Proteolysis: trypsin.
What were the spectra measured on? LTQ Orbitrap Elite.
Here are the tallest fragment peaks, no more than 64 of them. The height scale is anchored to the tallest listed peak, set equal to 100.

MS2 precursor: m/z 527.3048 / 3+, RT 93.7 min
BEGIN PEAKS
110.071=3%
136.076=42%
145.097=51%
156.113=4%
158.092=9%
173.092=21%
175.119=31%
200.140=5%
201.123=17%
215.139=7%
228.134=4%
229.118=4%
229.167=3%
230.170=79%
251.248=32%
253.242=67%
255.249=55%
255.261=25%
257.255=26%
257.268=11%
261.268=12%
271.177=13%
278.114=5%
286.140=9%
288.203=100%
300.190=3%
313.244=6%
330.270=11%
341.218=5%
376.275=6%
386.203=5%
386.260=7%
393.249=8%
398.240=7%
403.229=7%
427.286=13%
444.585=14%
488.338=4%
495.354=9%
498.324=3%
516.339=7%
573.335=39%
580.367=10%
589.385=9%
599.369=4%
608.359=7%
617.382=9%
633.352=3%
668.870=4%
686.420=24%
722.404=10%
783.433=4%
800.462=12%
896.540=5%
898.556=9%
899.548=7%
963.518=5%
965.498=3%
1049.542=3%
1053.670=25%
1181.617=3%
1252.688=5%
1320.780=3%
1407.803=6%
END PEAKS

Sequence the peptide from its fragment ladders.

Since the precursor at m/z 527.3048 has charge 3+, its neutral mass is 1578.893 Da.

We read the y series from the C-terminus, starting from water plus a proton (19.018):
y1 175.119: +156.101 = R
y2 288.203: +113.084 = L/I
y3 403.229: +115.026 = D
y5 573.335: +170.106 = possibly A + V, or G + L/I (order not shown)
y6 686.420: +113.085 = L/I
y7 800.462: +114.042 = N
y8 963.518: +163.056 = Y
y9 1320.780: +357.262 = K(+229.16)
y10 1407.803: +87.023 = S
The whole peptide (MH+) lies 172.10 above the last y ion, matching possibly A + T (order not shown)

b ladder (N-terminus first), start = proton (1.007):
b2 173.092: +172.085 = possibly A + T (order not shown)
b4 617.382: +444.290 = possibly K(+229.16) + S (order not shown)

These singly charged ions give only part of the sequence: [172.085 Da]SK[TMT6plex]YNL[170.106 Da]DLR. Leu and Ile weigh the same, so both are written L.

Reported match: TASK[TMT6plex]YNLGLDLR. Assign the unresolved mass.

TA weighs 172.085, for the gap of 172.085.
GL weighs 170.106, for the gap of 170.106.
Whole peptide: calculated 1578.893 Da, measured 1578.893.

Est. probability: 0.99
Annotation:
- y2, 288.203
- tag ion, 230.170
- a2, 145.097
- imm(Y), 136.076
- y5, 573.335
- y1, 175.119
- y6, 686.420
- b2, 173.092
- internal-LD-CO, 201.123
- y2-NH3, 271.177
- y7, 800.462
- internal-SK[TMT6plex]YN, 722.404
- b4, 617.382
- y1-NH3, 158.092
- a4, 589.385
- internal-GLD, 286.140
- internal-SK[TMT6plex]Y, 608.359
- y3, 403.229
- internal-NLGL, 398.240
- y10, 1407.803
- y8, 963.518
- internal-YN, 278.114
- y3-NH3, 386.203
- internal-NL-CO, 200.140
- b4-H2O, 599.369
- internal-LD, 229.118
- internal-NL, 228.134
- y7-NH3, 783.433
- b4-H2O++, 300.190
- y9, 1320.780